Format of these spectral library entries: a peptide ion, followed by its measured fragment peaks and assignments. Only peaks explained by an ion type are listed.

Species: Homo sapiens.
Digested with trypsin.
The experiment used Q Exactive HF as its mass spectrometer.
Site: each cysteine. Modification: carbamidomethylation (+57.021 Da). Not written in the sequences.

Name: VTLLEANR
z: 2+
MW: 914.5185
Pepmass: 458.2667
173.128 | 69.5% "a(2)"; 175.119 | 96.7% "y(1)"; 201.123 | 27.4% "b(2)"; 360.197 | 26.5% "y(3)"; 489.239 | 80.0% "y(4)";
602.321 | 90.8% "y(5)"; 715.410 | 100.0% "y(6)"; 816.444 | 30.7% "y(7)"
Est. probability: 99%